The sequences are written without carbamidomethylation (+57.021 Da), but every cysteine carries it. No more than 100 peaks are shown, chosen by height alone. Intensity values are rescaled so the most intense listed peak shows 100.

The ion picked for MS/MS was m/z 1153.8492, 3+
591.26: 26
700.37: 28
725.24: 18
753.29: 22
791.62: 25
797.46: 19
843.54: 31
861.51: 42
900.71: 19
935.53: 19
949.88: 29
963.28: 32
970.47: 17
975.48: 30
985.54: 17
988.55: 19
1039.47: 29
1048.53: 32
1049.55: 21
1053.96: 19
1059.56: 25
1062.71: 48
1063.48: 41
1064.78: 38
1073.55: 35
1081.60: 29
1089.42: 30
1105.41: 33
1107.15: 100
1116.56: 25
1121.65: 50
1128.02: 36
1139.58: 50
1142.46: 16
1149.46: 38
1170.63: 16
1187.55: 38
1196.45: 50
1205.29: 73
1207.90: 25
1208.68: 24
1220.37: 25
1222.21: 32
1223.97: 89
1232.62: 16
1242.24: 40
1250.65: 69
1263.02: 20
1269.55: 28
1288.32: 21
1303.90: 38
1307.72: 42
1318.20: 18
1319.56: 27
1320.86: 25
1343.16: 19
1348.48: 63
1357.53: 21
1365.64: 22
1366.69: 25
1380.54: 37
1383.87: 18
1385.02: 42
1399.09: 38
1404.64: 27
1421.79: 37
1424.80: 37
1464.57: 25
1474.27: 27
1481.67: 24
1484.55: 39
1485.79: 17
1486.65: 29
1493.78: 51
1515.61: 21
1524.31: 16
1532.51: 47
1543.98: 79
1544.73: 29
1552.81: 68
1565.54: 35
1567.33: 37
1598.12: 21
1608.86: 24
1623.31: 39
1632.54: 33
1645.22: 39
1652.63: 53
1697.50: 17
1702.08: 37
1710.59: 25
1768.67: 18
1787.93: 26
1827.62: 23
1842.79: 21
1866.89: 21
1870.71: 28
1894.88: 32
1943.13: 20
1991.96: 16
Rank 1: (fo)-EVVTDQFLCSGTQEDESPCKGESGGAVFLER
Certainty: doubtful
Other possibilities: none
Identified fragments:
| m/z | ion |
|---|---|
| 791.62 | y7 |
| 935.53 | y9 |
| 1064.78 | y10 |
| 1121.65 | y11 |
| 797.46 | y15++ |
| 1250.65 | y23++ |
| 1380.54 | y25++ |
| 1552.81 | y28++ |
| 700.37 | b6 |
| 1365.64 | b12 |
| 1493.78 | b13 |
| 1866.89 | b16 |
| 1263.02 | b22++ |
| 1399.09 | b26++ |
| 1232.62 | y12-NH3 |

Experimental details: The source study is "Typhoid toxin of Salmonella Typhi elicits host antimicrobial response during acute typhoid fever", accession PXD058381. The material is from Homo sapiens. Conditions of this sample: material: blood plasma, immunodepleted of 14 abundant proteins. The proteins had been digested by trypsin. Acquisition details: instrument LTQ Orbitrap Elite, fragmentation CID. Fragments were measured at unit resolution, so match them within 0.5 m/z.